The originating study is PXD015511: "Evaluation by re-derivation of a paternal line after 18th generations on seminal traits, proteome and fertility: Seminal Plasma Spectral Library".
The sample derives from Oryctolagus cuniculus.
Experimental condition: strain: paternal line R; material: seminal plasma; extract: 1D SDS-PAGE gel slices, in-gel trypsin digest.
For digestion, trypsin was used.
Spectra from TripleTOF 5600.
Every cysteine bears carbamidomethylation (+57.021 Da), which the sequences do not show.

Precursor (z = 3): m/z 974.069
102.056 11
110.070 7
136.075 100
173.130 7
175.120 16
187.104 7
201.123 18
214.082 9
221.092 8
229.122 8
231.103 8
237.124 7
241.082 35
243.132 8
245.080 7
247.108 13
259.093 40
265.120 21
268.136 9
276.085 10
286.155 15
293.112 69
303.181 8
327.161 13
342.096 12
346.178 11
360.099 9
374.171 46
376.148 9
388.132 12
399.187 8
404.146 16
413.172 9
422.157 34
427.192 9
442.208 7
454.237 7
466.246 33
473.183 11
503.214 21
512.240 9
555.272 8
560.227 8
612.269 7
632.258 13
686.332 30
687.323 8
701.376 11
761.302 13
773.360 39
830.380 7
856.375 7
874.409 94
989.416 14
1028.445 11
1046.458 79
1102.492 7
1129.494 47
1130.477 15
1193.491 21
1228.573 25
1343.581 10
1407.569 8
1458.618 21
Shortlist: {"QVYEEEYGSSLEDDVMGDTSGYYQR": "90%"}
PTMs: none
Explained intensity: 58%
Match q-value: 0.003
Protein: Annexin (ANXA5, G1TED6)
Taxon: Oryctolagus cuniculus
Observed mass: 2919.185 Da
Order not shown by the fragments: Q1-M16, G17-D18, G21-Y22
Marked peaks: imm E (102.06), imm Y (136.08), internal SL-CO (173.13), y_1 (175.12), internal SL (201.12), internal YG (221.09), internal EE-H2O (241.08), internal ED (245.08), internal EE (259.09), y_2-NH3 (286.16), y_2 (303.18), b_3-NH3 (374.17), internal YEE-H2O (404.15), internal YEE (422.16), y_3 (466.25), b_4-NH3 (503.21), y_4-NH3 (612.27), b_5-NH3 (632.26), y_5 (686.33), b_6-NH3 (761.30), y_6 (773.36), y_7 (874.41), y_9-H2O (1028.45), y_9 (1046.46)